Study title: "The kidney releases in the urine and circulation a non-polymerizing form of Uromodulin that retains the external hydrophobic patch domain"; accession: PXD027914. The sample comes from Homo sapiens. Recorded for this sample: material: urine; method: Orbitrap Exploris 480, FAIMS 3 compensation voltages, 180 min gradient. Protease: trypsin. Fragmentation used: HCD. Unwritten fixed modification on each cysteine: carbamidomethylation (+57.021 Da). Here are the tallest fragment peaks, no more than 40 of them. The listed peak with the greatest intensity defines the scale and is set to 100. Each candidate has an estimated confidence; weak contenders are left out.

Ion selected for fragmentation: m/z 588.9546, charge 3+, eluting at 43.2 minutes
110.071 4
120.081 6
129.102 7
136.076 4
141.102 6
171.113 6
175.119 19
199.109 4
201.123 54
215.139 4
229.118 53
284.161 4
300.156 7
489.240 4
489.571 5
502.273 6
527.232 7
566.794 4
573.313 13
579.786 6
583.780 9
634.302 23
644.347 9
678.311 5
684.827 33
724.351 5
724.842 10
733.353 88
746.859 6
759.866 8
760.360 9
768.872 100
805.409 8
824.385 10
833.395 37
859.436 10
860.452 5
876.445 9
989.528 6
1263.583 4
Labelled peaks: 175.119 y1; 502.273 y4; 573.313 y5; 644.347 y6; 859.436 y8; 527.232 y10++; 583.780 y11++; 634.302 y12++; 684.827 y13++; 733.353 y14++; 489.240 y14+++; 768.872 y15++; 833.395 y16++; 229.118 b2; 300.156 b3; 1263.583 b13; 724.351 y14-H2O++; 724.842 y14-NH3++; 759.866 y15-H2O++; 760.360 y15-NH3++; 824.385 y16-H2O++; 201.123 a2; 171.113 internal LG; 199.109 internal PT; 215.139 internal TL; 489.571 y14+++ iso1
Assignment: VEAPTTLGDNTAANNVR with a sodium ion in place of a proton (+21.982 Da); the site is not settled
Posterior probability: 90%
From protein: Vitelline membrane outer layer protein 1 homolog (VMO1, Q7Z5L0)
Location: 127-143
Species: Homo sapiens
Precursor neutral mass: 1763.842 Da